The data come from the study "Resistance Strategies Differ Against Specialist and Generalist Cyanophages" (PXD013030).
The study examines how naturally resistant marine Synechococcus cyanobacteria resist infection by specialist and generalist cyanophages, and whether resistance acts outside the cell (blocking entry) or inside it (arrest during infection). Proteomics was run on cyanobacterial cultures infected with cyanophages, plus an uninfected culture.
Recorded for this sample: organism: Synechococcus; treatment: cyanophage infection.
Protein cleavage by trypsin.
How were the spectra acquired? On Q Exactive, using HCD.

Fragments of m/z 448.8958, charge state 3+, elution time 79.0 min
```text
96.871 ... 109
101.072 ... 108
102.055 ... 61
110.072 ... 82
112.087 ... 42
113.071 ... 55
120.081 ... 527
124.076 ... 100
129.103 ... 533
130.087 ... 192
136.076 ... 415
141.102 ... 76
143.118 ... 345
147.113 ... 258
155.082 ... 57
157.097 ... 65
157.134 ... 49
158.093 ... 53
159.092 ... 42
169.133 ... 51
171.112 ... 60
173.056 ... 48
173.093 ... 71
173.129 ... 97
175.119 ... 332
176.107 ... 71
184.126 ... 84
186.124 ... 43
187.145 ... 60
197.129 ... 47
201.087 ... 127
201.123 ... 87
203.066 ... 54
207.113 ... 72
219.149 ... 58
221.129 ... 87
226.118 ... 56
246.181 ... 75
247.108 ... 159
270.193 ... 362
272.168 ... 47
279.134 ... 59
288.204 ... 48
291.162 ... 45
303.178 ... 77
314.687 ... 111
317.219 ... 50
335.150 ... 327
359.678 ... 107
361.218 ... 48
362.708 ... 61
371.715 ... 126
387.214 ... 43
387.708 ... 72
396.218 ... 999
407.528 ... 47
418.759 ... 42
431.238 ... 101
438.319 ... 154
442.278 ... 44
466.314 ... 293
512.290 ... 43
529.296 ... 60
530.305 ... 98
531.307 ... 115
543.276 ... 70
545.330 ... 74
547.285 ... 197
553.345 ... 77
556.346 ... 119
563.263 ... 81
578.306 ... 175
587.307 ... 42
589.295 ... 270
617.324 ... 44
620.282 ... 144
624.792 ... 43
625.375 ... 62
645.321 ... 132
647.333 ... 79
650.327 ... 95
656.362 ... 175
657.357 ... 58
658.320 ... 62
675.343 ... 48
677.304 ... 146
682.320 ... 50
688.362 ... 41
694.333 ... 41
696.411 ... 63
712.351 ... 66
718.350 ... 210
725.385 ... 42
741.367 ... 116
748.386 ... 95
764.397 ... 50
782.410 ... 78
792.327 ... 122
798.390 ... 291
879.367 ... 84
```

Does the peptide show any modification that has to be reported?
Yes, the peptide carries deamidation on N6 and carbamidomethylation on C11.

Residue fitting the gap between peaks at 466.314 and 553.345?
Here the gap is 87.031, a match for serine (S) with its residue mass of 87.032.

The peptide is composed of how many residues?
Number of residues: 12.

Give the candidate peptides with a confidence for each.
1) RIPVSN(+0.98)GGIDC(+57.02)R (confidence 99%)

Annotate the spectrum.
y1 (175.119); y2 (335.150); y4 (563.263); y5 (620.282); y6 (677.304); y7 (792.327); y8 (879.367); b2 (270.193); b3++ (184.126); b4 (466.314); b5 (553.345); b8 (782.410); y1-NH3 (158.093); a4 (438.319); immonium R-NH3 (112.087)

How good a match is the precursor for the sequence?
Error +3.0 ppm vs. calculated m/z 448.8945.